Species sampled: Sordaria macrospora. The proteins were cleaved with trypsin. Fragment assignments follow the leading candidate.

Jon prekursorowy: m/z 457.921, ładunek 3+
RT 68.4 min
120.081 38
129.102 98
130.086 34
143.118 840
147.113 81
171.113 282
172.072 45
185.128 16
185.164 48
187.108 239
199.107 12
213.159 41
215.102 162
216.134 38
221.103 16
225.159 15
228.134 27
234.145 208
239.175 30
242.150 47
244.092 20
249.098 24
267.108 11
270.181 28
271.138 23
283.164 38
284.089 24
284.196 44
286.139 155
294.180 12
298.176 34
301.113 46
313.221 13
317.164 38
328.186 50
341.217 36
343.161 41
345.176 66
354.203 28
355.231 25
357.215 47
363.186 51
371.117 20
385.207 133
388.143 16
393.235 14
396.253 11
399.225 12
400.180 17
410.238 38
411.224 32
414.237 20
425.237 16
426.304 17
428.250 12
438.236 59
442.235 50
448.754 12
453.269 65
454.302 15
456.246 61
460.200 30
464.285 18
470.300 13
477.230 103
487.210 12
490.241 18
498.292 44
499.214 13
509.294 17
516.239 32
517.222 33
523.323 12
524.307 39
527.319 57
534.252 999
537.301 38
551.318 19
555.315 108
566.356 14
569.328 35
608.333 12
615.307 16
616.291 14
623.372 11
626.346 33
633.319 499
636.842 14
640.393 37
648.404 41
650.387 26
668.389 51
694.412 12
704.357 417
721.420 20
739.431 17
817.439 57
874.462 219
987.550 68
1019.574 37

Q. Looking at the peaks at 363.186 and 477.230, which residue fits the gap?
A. Taking the difference yields 114.044, in agreement with asparagine (N), residue mass 114.043.

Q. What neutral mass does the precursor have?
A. It comes to 1370.741 Da, via (m/z − 1.00728) × 3.

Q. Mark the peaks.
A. 534.252 = y5 | 143.118 = a2 | 633.319 = y6 | 704.357 = y7 | 171.113 = b2 | 187.108 = int(DV-CO) | 874.462 = y9 | 234.145 = y2 | 215.102 = int(DV) | 286.139 = b3 | 385.207 = b4 | 555.315 = b6 | 477.230 = y4 | 129.102 = y1-H2O | 147.113 = y1 | 987.550 = y10 | 345.176 = y3-H2O | 527.319 = a6 | 817.439 = y8 | 363.186 = y3 | 328.186 = int(LDV) | 185.164 = int(VL-CO) | 242.150 = int(GLA) | 357.215 = a4 | 301.113 = int(GNE) | 172.072 = int(GN) | 498.292 = b5 | 284.196 = int(LGL) | 213.159 = int(VL) | 216.134 = y2-H2O | 317.164 = y6^2 | 537.301 = b6-H2O | 341.217 = int(GLAV) | 130.086 = y1-NH3 | 517.222 = y5-NH3 | 516.239 = y5-H2O | 460.200 = y4-NH3 | 270.181 = int(VLG) | 228.134 = int(AVG) | 650.387 = b7-H2O | 355.231 = int(LGLA) | 271.138 = int(VGN) | 244.092 = int(NE) | 721.420 = b8-H2O | 400.180 = int(VGNE) | 739.431 = b8 | 185.128 = int(LA) | 615.307 = y6-H2O | 388.143 = int(GNES) | 616.291 = y6-NH3 | 470.300 = a5

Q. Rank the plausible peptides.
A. GLDVLGLAVGNESK
Probability correct: 0.99
Other candidates: -